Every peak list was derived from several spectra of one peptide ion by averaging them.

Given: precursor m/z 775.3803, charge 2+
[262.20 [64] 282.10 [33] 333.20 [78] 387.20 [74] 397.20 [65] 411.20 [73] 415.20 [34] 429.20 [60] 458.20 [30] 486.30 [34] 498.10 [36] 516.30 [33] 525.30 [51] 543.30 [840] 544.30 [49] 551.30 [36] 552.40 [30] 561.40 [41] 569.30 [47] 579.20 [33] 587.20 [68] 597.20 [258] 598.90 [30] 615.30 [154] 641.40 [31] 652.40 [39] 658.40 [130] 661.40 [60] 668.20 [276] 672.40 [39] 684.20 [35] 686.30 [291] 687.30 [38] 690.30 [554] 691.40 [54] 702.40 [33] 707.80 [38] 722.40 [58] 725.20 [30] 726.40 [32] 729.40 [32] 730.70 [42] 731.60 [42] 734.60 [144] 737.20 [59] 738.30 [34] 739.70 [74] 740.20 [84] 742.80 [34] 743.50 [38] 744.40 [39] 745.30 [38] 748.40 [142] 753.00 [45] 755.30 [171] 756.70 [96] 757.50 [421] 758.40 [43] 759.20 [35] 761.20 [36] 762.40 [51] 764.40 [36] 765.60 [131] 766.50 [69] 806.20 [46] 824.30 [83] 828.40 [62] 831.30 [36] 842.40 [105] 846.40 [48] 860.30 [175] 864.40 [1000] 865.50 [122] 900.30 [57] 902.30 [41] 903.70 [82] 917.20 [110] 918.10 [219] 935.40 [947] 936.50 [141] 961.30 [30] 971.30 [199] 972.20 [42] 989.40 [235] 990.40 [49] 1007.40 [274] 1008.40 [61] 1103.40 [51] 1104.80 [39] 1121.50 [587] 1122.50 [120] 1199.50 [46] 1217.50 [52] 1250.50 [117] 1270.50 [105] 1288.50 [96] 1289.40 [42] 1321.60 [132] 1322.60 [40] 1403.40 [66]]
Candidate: EVAEWASSFPLADK
Est. probability: 0.99
Not ruled out: none close
Modified residues: none | Matched intensity: 67% | Bond coverage: 9 of 13 | Species: Schizosaccharomyces pombe
Fragment assignments: y2 (262.20) | y3 (333.20) | y5 (543.30) | y6 (690.30) | y8 (864.40) | y9 (935.40) | y10 (1121.50) | y11 (1250.50) | y12 (1321.60) | b5 (615.30) | b6 (686.30) | b8 (860.30) | b9 (1007.40) | b11 (1217.50) | b12 (1288.50) | y5-H2O (525.30) | y6-H2O (672.40) | y8-H2O (846.40) | b3-H2O (282.10) | b4-H2O (411.20) | b5-H2O (597.20) | b6-H2O (668.20) | b7-H2O (755.30) | b8-H2O (842.40) | b9-H2O (989.40) | b11-H2O (1199.50) | b12-H2O (1270.50) | a5 (587.20) | a6 (658.40) | y5 M+1 (544.30) | b6 M+1 (687.30) | y6 M+1 (691.40) | y8 M+1 (865.50) | y9 M+1 (936.50) | b9-H2O M+1 (990.40) | b9 M+1 (1008.40) | y10 M+1 (1122.50) | b12 M+1 (1289.40) | y12 M+1 (1322.60)

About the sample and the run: The sample comes from Schizosaccharomyces pombe. The data were collected using CID fragmentation. Fragment tolerance: 0.5 m/z.